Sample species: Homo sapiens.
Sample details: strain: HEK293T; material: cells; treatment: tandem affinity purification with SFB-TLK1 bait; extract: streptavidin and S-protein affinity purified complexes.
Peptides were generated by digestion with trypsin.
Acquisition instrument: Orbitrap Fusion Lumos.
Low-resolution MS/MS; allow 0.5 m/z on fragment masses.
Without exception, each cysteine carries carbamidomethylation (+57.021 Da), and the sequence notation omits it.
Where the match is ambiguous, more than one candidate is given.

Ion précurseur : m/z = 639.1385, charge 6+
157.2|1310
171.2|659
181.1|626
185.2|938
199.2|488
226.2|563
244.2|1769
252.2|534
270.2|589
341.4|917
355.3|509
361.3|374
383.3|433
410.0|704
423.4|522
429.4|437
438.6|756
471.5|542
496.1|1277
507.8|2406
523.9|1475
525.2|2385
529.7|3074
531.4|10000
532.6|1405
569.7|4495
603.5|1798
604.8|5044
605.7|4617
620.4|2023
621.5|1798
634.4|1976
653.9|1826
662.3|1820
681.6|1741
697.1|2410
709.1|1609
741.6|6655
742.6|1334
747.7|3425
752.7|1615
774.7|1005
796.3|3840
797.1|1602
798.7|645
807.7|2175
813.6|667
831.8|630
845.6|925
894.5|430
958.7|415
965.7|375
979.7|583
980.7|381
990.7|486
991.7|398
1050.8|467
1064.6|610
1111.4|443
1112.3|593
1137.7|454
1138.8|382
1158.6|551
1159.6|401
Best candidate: SPQNSHSHSTPSSSVRPNS(ph)PSPTALAFGDHPIVQPK via the M+1 peak
Probability correct: 25%
Next best: SPQNSHSHSTPSSSVRPNSPS(ph)PTALAFGDHPIVQPK via the M+1 peak (20%); SPQNSHSHST(ph)PSSSVRPNSPSPTALAFGDHPIVQPK via the M+1 peak (10%); other (45%)
The fragments leave the site open.
Measured neutral mass: 3828.787 Da (M+1 peak)
Labelled peaks under the best match: 244.2 [y2], 471.5 [y4], 681.6 [y6], 341.4 [y6^2], 990.7 [y9], 1137.7 [y10], 569.7 [y10^2], 604.8 [y11^2], 697.1 [y13^2], 796.3 [y15^2], 185.2 [b2], 226.2 [y2-H2O], 634.4 [b6-NH3], 157.2 [a2 or b3^2], 496.1 [y9^2 or b5-H2O], 1138.8 [y10 iso1]